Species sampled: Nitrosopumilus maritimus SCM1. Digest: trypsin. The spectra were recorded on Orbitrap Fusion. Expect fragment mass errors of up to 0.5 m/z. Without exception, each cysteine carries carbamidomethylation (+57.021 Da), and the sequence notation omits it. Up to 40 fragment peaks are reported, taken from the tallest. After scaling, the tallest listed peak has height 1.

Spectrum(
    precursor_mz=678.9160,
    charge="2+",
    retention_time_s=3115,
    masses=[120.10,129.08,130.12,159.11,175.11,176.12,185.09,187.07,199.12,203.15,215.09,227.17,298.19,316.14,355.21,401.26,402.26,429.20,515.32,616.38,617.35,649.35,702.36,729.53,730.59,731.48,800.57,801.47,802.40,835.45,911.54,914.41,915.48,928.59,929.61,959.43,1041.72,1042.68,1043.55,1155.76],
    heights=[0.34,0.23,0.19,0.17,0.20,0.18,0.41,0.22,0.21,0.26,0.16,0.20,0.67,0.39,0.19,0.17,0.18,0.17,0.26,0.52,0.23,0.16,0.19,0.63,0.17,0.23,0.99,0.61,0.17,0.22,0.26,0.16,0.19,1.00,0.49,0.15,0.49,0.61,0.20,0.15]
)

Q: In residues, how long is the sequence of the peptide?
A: 12 residues long.

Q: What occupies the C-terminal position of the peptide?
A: Arginine, i.e. R.

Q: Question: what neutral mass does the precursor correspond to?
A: The value is 1355.817 Da, the product of (m/z − 1.00728) and 2.

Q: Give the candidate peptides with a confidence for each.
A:
  TTILQALTLLNR - almost certain

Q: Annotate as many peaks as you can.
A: 402.26 y3 | 515.32 y4 | 616.38 y5 | 729.53 y6 | 800.57 y7 | 928.59 y8 | 1041.72 y9 | 203.15 b2 | 316.14 b3 | 429.20 b4 | 911.54 y8-NH3 | 185.09 b2-H2O | 298.19 b3-H2O | 401.26 a4 | 175.11 y1 or a2 | 617.35 y5 iso1 | 730.59 y6 iso1 | 801.47 y7 iso1 | 929.61 y8 iso1

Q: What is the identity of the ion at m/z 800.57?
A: At m/z 800.57 the ion is y7, which denotes the last 7 residues (ALTLLNR), charge 1+.

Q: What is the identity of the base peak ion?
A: The ion y8 gives the peak at m/z 928.59; it corresponds to the last 8 residues (QALTLLNR), charge 1+.

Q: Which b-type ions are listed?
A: b2, b3 and b4.